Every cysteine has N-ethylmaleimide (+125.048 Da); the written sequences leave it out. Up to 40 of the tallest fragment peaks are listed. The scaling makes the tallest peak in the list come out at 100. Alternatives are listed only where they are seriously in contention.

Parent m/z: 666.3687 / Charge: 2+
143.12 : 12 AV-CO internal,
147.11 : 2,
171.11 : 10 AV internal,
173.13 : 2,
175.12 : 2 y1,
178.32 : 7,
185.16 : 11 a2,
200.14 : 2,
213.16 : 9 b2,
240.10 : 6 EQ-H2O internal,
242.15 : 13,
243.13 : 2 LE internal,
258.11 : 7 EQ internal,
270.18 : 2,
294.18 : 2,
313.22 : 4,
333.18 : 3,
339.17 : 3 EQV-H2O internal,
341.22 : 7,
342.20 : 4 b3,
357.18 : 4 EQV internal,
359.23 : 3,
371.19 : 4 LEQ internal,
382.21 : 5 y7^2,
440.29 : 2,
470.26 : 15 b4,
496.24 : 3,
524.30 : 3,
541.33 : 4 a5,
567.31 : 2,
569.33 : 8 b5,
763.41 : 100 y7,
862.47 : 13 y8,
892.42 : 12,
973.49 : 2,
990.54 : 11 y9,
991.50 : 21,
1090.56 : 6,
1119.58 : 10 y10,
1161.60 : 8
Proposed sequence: VLEQVPASAVYR (very likely)
Calculated mass: 1330.7245 Da | Precursor mass error: -1.2 ppm | Bonds covered: 5 of 11 | Observed mass: 1330.723 Da | Stretches of unproven order: V1-L2, P6-Y11

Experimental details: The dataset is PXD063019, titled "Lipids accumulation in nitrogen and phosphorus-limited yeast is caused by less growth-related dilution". Species in the dataset: Yarrowia lipolytica and Rhodotorula toruloides. Recorded for this sample: strain: IFO0880; material: cells; method: label-free data-dependent acquisition, Orbitrap Fusion Lumos. Enzyme used for proteolysis: trypsin. Spectra were acquired by HCD fragmentation.